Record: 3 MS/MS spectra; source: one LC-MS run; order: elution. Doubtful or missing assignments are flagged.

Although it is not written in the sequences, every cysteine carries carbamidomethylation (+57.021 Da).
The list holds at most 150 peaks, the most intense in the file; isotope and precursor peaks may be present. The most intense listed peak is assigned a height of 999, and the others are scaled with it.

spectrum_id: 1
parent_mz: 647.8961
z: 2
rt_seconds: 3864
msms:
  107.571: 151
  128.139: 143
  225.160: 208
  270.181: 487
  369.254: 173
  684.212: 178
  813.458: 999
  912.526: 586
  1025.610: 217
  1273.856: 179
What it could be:
#1 IGVIVGSGIGGLPR: low, 60%
Precursor neutral mass: 1293.778 Da
Peak annotations: y9 = 813.458 | y10 +V = 912.526 | y11 +I = 1025.610 | b3 +IGV = 270.181

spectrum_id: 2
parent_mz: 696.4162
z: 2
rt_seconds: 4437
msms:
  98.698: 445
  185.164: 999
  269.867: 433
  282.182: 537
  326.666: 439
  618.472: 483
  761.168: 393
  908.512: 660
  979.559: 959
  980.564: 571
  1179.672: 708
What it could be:
#1 VLSLASTAVLVYR: fairly high, 90%
Matched intensity: 67%; Precursor neutral mass: 1390.818 Da; Stretches of unproven order: V1-L2, S3-L4, S6-R13
Peak annotations: y8 = 908.512 | y9 +A = 979.559 | y11 +SL = 1179.672 | b3-18 = 282.182 | a2 = 185.164 | y9 13C = 980.564

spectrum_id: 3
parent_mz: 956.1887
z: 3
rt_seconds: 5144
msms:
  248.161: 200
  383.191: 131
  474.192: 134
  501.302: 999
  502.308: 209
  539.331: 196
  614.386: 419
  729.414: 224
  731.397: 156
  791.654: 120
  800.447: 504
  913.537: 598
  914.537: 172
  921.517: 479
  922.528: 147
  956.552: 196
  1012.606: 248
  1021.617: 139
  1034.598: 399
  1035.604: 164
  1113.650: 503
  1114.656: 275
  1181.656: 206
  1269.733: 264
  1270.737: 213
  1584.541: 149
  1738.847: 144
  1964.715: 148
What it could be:
#1 RPATLPAVDIFEDTAGVTVLADLPGVTK: fairly high, 90%
Matched intensity: 85%; Precursor neutral mass: 2865.544 Da; Stretches of unproven order: R1-L5, P6-D9, E12-A15, G16-V17, P24-V26, T27-K28
Peak annotations: y2 +TK = 248.161 | y5 +PGV = 501.302 | y6 +L = 614.386 | y7 +D = 729.414 | y8 +A = 800.447 | y9 +L = 913.537 | y10 +V = 1012.606 | y11 +T = 1113.650 | y13 +GV = 1269.733 | b5 = 539.331 | b9 = 921.517 | b10 +I = 1034.598 | b11 +F = 1181.656 | int PAVD = 383.191 | y5 13C = 502.308 | y9 13C = 914.537 | b9 13C = 922.528 | b10 13C = 1035.604 | y11 13C = 1114.656 | y13 13C = 1270.737

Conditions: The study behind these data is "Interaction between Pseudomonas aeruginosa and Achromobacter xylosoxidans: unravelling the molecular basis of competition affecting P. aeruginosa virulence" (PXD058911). Species listed for the study: Pseudomonas aeruginosa and Achromobacter xylosoxidans. Peptides were produced with trypsin as the protease. Note that the instrument was Q Exactive HF.